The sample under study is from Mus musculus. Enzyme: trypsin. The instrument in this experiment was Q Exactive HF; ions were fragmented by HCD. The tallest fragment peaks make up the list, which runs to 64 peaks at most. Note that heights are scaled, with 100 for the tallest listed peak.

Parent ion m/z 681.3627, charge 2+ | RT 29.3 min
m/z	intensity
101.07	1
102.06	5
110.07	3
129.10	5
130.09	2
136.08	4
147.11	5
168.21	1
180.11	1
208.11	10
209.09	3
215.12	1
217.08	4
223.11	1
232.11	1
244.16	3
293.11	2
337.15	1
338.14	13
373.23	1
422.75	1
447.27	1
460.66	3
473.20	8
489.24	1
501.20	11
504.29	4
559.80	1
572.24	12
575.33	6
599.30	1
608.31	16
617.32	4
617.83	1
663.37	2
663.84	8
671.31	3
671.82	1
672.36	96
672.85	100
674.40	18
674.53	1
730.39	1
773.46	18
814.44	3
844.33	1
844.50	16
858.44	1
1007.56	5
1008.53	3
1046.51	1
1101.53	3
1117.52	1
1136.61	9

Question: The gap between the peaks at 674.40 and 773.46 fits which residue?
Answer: Between the peaks lies a gap of 99.06, matching valine (V), for which the residue mass is 99.07.

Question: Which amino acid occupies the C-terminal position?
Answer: Residue: lysine (K).

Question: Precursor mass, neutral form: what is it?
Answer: Evaluating 2 × (m/z − 1.00728) gives 1360.711 Da.

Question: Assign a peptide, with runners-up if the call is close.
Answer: QPEYAVVQRGSK
Est. probability: 99%

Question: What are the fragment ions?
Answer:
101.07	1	a1
102.06	5	Imm-E
110.07	3	unassigned
129.10	5	y1-H2O
130.09	2	y1-NH3
136.08	4	Imm-Y
147.11	5	y1
168.21	1	unassigned
180.11	1	unassigned
208.11	10	b2-H2O
209.09	3	b2-NH3
215.12	1	unassigned
217.08	4	unassigned
223.11	1	unassigned
232.11	1	unassigned
244.16	3	unassigned
293.11	2	internal EY
337.15	1	b3-H2O
338.14	13	b3-NH3
373.23	1	unassigned
422.75	1	y8++
447.27	1	y4
460.66	3	unassigned
473.20	8	unassigned
489.24	1	unassigned
501.20	11	b4-NH3
504.29	4	y9++
559.80	1	y10-H2O++
572.24	12	b5-NH3
575.33	6	y5
599.30	1	b11-H2O++
608.31	16	b11++
617.32	4	unassigned
617.83	1	unassigned
663.37	2	unassigned
663.84	8	unassigned
671.31	3	b6-NH3
671.82	1	unassigned
672.36	96	precursor-H2O++
672.85	100	precursor-NH3++
674.40	18	y6
674.53	1	unassigned
730.39	1	unassigned
773.46	18	y7
814.44	3	unassigned
844.33	1	unassigned
844.50	16	y8
858.44	1	unassigned
1007.56	5	y9
1008.53	3	unassigned
1046.51	1	unassigned
1101.53	3	unassigned
1117.52	1	unassigned
1136.61	9	y10

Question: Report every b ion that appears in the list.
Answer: b11.

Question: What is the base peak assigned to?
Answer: That peak, m/z 672.85, is precursor-NH3++: the whole peptide after loss of ammonia.

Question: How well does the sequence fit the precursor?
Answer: Calc. m/z 681.3622, error +0.7 ppm.